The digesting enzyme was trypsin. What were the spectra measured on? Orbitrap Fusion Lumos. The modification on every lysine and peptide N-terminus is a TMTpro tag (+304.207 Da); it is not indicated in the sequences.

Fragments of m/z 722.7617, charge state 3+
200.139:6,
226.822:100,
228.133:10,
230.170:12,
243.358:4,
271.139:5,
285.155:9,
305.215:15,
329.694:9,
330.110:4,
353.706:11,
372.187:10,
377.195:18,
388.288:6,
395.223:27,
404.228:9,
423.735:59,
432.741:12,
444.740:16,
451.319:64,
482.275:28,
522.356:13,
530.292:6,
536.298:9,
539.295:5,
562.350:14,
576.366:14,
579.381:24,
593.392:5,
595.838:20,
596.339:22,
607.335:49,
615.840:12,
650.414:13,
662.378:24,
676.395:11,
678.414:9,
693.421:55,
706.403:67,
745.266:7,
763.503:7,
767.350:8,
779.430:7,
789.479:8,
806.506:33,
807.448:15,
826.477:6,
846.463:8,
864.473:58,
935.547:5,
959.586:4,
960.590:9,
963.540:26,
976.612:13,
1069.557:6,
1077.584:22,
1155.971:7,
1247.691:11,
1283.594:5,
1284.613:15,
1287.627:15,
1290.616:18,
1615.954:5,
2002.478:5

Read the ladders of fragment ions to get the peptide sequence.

The neutral mass of the precursor (m/z 722.7617, 3+) is 2165.263 Da.

Start at 19.018 (water plus a proton) and follow the y series from the C-terminus:
y1 451.319: +432.301 = K(+304.21)
y2 579.381: +128.062 = Q
y3 693.421: +114.040 = N
y4 806.506: +113.085 = L/I
y6 976.612: +170.106 = possibly A + V, or G + L/I
From the last y ion up to MH+: 1189.66 = a gap that this step does not resolve

Reading the b ions from the N-terminus, with a proton (1.007) as the start:
b? 536.298: +535.291 = possibly C + Q, after taking off the terminal +304.21
b? 607.335: +71.037 = A
b? 706.403: +99.068 = V
b? 807.448: +101.045 = T
b? 864.473: +57.025 = G
b? 963.540: +99.067 = V
b? 1077.584: +114.044 = N
b? 1247.691: +170.107 = possibly A + V, or G + L/I

Given the precursor mass, the b ion at 1077.584 and the y ion at 976.612 break bonds that are 113.08 apart: L/I
Given the precursor mass, the b ion at 1247.691 and the y ion at 976.612 break bonds that are 57.03 apart: G
Given the precursor mass, the b ion at 1247.691 and the y ion at 806.506 break bonds that are 113.08 apart: L/I

So far the sequence reads <535.291>AVTGVNLGLLNQK, with masses in place of the unread parts. Each L may be isoleucine.

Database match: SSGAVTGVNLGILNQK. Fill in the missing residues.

- (tmtpro)-SSG: calculated 535.293, observed 535.291
The whole peptide comes to 2165.267 Da, against 2165.263 measured.

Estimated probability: 99%
Labelled peaks: 451.319 [y1+] | 579.381 [y2+] | 693.421 [y3+] | 806.506 [y4+] | 976.612 [y6+] | 536.298 [b3+] | 607.335 [b4+] | 706.403 [b5+] | 807.448 [b6+] | 864.473 [b7+] | 963.540 [b8+] | 1077.584 [b9+] | 1247.691 [b11+] | 562.350 [y2-NH3+] | 676.395 [y3-NH3+] | 789.479 [y4-NH3+] | 959.586 [y6-NH3+] | 846.463 [b7-H2O+] | 678.414 [a5+] | 935.547 [a8+] | 200.139 [internal NL-CO] | 228.133 [internal NL] | 271.139 [internal GVN] | 285.155 [internal NLG] | 372.187 [internal TGVN] | 305.215 [whole tag]